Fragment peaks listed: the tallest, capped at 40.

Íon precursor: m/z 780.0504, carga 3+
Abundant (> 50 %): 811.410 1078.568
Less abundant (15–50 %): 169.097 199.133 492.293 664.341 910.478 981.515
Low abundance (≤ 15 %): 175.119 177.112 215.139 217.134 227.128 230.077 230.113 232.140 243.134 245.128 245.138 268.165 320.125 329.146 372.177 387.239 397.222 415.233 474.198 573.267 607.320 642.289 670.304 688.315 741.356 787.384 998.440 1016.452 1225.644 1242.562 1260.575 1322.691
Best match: VE(+14.02)ESTQVGGDPFPAVFGDFLGR (prob. 0.85)
Chemical formula: C106H156N26O34
Mass error: +0.7 ppm
Order not fixed by the main ion series: V1-E2, S4-Q6, G8-D10, F19-L20
Fragment ions: 1078.568 = y(10), 811.410 = y(7), 910.478 = y(8), 664.341 = y(6), 169.097 = int PA, 981.515 = y(9), 492.293 = y(4), 415.233 = int FPAV, 268.165 = int PAV, 217.134 = int PF-CO, 1016.452 = b(10), 1322.691 = y(12), 243.134 = b(2), 787.384 = b(7), 688.315 = b(6), 607.320 = y(5), 1260.575 = b(12), 215.139 = a(2), 329.146 = int VGGD, 372.177 = b(3), 232.140 = y(2), 670.304 = b(6)-H2O, 998.440 = b(10)-H2O, 1225.644 = y(11), 175.119 = y(1), 245.128 = int PF, 230.077 = int GGD, 320.125 = int FGD, 1242.562 = b(12)-H2O, 230.113 = int TQ

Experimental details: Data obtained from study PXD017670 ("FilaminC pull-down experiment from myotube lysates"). Species in the dataset: Homo sapiens and Mus musculus. Conditions of this sample: strain: C2 myotubes; material: myotube lysate pull-down eluate (gel band). Proteins were subjected to digestion with trypsin. Spectrometer: Q Exactive. Fragment m/z values are singly charged equivalents where a charge could be assigned, and as recorded otherwise.